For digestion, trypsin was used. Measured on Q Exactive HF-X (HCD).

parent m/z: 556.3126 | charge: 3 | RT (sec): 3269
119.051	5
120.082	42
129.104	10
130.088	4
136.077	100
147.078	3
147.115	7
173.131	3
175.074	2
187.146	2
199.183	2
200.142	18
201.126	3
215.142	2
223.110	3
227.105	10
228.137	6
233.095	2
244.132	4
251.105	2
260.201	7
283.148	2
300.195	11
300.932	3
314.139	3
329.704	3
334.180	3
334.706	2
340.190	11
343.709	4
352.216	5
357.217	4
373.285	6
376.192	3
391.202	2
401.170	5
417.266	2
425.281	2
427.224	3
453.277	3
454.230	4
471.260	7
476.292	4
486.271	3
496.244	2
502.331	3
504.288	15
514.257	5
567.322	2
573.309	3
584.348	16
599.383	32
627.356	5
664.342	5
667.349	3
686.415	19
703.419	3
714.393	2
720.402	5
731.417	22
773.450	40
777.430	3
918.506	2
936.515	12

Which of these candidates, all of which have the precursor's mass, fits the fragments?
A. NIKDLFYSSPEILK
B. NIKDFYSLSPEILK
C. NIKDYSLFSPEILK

A, sequence NIKDLFYSSPEILK. The counts of b and y ions that match are 16 for A, 13 for B and 12 for C.

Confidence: 99%
Peak labels: y1 (147.115); y2 (260.201); y3 (373.285); y3^2 (187.146); y4 (502.331); y5 (599.383); y5^2 (300.195); y6 (686.415); y6^2 (343.709); y7 (773.450); y8 (936.515); y12^2 (720.402); b2 (228.137); b4 (471.260); b5 (584.348); b6 (731.417); y1-H2O (129.104); y1-NH3 (130.088); y6-H2O^2 (334.706); y8-H2O (918.506); b4-NH3 (454.230); b5-NH3 (567.322); b6-NH3 (714.393); a2 (200.142); a6 (703.419); int SS-CO (147.078); int SS (175.074); int YS-CO (223.110); int PE (227.105); int YS-H2O (233.095); int KD (244.132); int YS (251.105); int SPE (314.139); int PEI (340.190); int IKD (357.217); int DLF (376.192); int SSPE (401.170); int SPEI (427.224); int PEIL (453.277); int KDLF (504.288); immonium F (120.082); immonium Y (136.077)